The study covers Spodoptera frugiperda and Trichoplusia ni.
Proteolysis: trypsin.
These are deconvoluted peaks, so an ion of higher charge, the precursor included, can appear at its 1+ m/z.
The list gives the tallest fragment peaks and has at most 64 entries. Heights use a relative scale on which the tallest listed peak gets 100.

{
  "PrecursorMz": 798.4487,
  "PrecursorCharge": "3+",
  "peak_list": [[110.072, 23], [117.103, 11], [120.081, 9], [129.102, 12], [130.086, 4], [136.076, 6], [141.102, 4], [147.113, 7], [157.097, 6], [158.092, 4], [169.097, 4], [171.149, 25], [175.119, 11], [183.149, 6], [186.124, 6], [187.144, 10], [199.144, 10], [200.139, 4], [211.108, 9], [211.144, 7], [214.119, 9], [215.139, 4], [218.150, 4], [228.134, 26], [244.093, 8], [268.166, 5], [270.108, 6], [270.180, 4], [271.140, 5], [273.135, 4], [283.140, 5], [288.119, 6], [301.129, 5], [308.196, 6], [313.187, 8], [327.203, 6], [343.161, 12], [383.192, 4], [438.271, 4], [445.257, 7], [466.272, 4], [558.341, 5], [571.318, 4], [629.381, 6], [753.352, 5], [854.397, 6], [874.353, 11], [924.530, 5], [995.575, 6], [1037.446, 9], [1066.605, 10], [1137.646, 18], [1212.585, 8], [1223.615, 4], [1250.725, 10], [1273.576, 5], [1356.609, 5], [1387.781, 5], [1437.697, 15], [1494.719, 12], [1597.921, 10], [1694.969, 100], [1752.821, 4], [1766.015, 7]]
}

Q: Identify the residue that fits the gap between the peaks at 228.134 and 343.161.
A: The distance between the peaks is 115.027, which fits the residue mass of aspartate (D), 115.027.

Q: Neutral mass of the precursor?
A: 2392.324 Da; that is (m/z − 1.00728) times 3.

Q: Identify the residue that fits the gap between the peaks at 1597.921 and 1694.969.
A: Observed difference: 97.048. Matching residue: proline (P). Residue mass: 97.053.

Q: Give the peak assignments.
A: y1 (175.119), y8 (924.530), y9 (995.575), y10 (1066.605), y11 (1137.646), y12 (1250.725), y13 (1387.781), y15 (1597.921), y16 (1694.969), y17 (1766.015), b2 (228.134), b3 (343.161), y1-NH3 (158.092), b2-NH3 (211.108), a2 (200.139), internal-AP-CO (141.102), internal-AP (169.097), internal-PL-CO (183.149), internal-TL-CO (187.144), internal-PL (211.144), internal-AAA (214.119), internal-TL (215.139), internal-QD (244.093), internal-DAT-H2O (270.108), internal-DAT (288.119), internal-PPL (308.196), internal-LAAA (327.203), internal-PPLH (445.257), internal-PPLHL (558.341), internal-PPLHLA (629.381), imm H (110.072)

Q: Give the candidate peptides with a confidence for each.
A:
  VQDATLAPPLHLAAATGHEVLLR [very high]

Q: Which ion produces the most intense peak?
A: m/z 1694.969 represents y16, namely the last 16 residues (PPLHLAAATGHEVLLR), charge 1+.

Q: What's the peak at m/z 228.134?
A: The ion b2 gives the peak at m/z 228.134; it corresponds to the first 2 residues (VQ), charge 1+.